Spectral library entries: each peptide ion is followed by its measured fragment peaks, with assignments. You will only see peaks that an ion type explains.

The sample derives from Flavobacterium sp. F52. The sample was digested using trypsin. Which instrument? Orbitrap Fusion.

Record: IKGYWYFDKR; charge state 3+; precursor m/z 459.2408
{283.155, 7} <y4 2+>
{303.213, 68} <y2>
{349.186, 6} <int(KGY)>
{407.167, 8} <int(GYW)>
{418.238, 31} <y3>
{449.211, 5} <y6-NH3 2+>
{462.265, 6} <b4>
{539.255, 12} <y7 2+>
{565.308, 87} <y4>
{567.770, 65} <y8 2+>
{622.819, 6} <y9-H2O 2+>
{623.302, 14} <y9-NH3 2+>
{631.817, 95} <y9 2+>
{648.351, 13} <b5>
{711.337, 5} <y5-NH3>
{728.370, 100} <y5>
{811.408, 8} <b6>
{914.449, 32} <y6>
{1077.506, 6} <y7>
{1134.536, 10} <y8>
Confidence: 0.99

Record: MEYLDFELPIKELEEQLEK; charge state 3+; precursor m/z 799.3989
{233.098, 11} <a2>
{261.091, 37} <b2>
{392.181, 2} <int(YLD)>
{424.152, 33} <b3>
{505.230, 2} <int(LDFE)>
{509.240, 4} <a4>
{537.237, 15} <b4>
{573.305, 5} <y9 2+>
{634.249, 3} <b5-H2O>
{646.337, 4} <y5>
{652.262, 10} <b5>
{678.371, 22} <y11 2+>
{681.351, 2} <b11-H2O 2+>
{712.706, 13} <y17 3+>
{734.916, 14} <y12 2+>
{775.378, 4} <y6>
{793.394, 17} <prec-H2O 3+>
{872.967, 29} <y14 2+>
{928.370, 5} <b7>
{930.483, 68} <y15 2+>
{987.025, 53} <y16 2+>
{1068.557, 100} <y17 2+>
{1133.081, 11} <y18 2+>
{1133.584, 28} <y18 2+ M+1>
Confidence: 0.90
Not ruled out: MEYLDFELPIKELEEQIEK (prob. 0.05)

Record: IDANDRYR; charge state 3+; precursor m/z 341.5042
{247.644, 5} <y3 2+>
{338.182, 11} <y2>
{362.180, 2} <y5 2+>
{389.188, 2} <y6-NH3 2+>
{397.698, 46} <y6 2+>
{416.139, 1} <int(DAND)>
{424.700, 2} <b7 2+>
{446.203, 1} <y7-H2O 2+>
{446.697, 14} <y7-NH3 2+>
{455.211, 100} <y7 2+>
{477.257, 5} <y3-NH3>
{494.287, 1} <y3>
{592.280, 17} <y4-NH3>
{705.343, 3} <y5-H2O>
{706.324, 30} <y5-NH3>
Confidence: 0.99

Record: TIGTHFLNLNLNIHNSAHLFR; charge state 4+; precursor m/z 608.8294
{272.161, 8} <b3>
{296.137, 22} <int(GTH)>
{305.158, 6} <y2-NH3>
{342.176, 8} <int(NLN)>
{435.270, 17} <y3>
{443.202, 18} <int(GTHF)>
{491.251, 51} <y8 2+>
{547.794, 20} <y9 2+>
{604.818, 55} <y10 2+>
{643.373, 8} <y5>
{657.334, 9} <b6>
{661.359, 37} <y11 2+>
{687.369, 23} <y17 3+>
{709.375, 7} <y12-H2O 2+>
{718.375, 28} <y12 2+>
{718.883, 39} <y12 2+ M+1>
{730.396, 7} <y6>
{740.056, 61} <y19 3+>
{740.391, 100} <y19 3+ M+1>
{774.924, 6} <y13 2+>
{775.421, 11} <y13 2+ M+1>
{777.751, 11} <y20 3+>
{778.088, 18} <y20 3+ M+1>
{831.948, 16} <y14 2+>
{844.441, 43} <y7>
{884.458, 11} <b8>
{885.467, 12} <b8 M+1>
{888.479, 18} <y15 2+>
{981.500, 15} <y8>
Confidence: 0.99

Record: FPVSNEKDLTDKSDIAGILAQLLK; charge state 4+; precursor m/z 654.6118
{313.189, 8} <int(LAQ)>
{343.234, 6} <y6 2+>
{344.194, 9} <b3>
{373.280, 6} <y3>
{426.272, 8} <int(ILAQ)>
{501.339, 13} <y4>
{527.258, 6} <b5-H2O>
{572.375, 58} <y5>
{617.842, 19} <y23 4+>
{618.093, 18} <y23 4+ M+1>
{685.458, 100} <y6>
{687.846, 9} <b12 2+>
{731.364, 9} <b13 2+>
{758.081, 6} <y21 3+>
{779.875, 6} <b14-H2O 2+>
{788.875, 13} <b14 2+>
{791.108, 20} <y22 3+>
{798.541, 13} <y7>
{823.455, 19} <y23 3+>
{845.420, 6} <b15 2+>
{845.915, 8} <b15 2+ M+1>
{855.566, 49} <y8>
{880.939, 6} <b16 2+>
{881.440, 8} <b16 2+ M+1>
{907.514, 6} <y17 2+>
{908.013, 12} <y17 2+ M+1>
{909.450, 38} <b17 2+>
{909.948, 57} <b17 2+ M+1>
{926.599, 20} <y9>
{965.989, 11} <b18 2+>
Confidence: 0.99

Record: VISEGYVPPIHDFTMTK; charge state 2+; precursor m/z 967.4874
{274.105, 7} <int(SEG)>
{300.193, 9} <b3>
{437.170, 17} <int(SEGY)>
{486.263, 7} <b5>
{545.273, 6} <y9 2+>
{593.801, 24} <y10 2+>
{627.315, 8} <y5>
{631.306, 16} <b6-H2O>
{649.319, 50} <b6>
{720.390, 28} <a7>
{730.375, 15} <b7-H2O>
{742.346, 10} <y6>
{748.386, 100} <b7>
{753.388, 6} <y13 2+>
{861.415, 36} <y15 2+>
{958.490, 19} <prec-H2O 2+>
{1186.587, 69} <y10>
Confidence: 0.99